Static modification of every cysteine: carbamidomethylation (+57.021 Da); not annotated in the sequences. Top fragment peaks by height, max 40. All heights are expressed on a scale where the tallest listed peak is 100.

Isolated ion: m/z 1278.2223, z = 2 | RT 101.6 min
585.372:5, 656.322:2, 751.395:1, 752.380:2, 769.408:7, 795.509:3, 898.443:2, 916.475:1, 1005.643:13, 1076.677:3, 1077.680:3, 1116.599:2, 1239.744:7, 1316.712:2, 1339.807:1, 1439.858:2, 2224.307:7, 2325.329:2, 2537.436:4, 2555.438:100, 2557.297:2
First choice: TETPLNIFSLTVYAPLPIPVITR (confidence 99%)
Elemental formula: C121H195N27O33
Precursor error: -4.3 ppm
Bond coverage: 10 of 22
Observed mass: 2554.430 Da
Residues whose order the peaks leave open: T1-T3, P4-N6, S9-L10, T11-V12, P15-L16, P17-I18, P19-R23
Peak annotations:
- 585.372: y5
- 795.509: y7
- 1005.643: y9
- 1076.677: y10
- 1239.744: y11
- 1439.858: y13
- 2224.307: y20
- 656.322: b6
- 769.408: b7
- 916.475: b8
- 1116.599: b10
- 1316.712: b12
- 751.395: b7-18
- 752.380: b7-17
- 2555.438: parent
- 1077.680: y10+i

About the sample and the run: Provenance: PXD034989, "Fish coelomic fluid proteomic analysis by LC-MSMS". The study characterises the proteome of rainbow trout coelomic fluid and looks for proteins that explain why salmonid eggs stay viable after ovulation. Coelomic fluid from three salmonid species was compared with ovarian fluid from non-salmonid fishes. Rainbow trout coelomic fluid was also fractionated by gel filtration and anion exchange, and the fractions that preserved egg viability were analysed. Peptides were produced with trypsin as the protease. These spectra were measured on timsTOF Pro.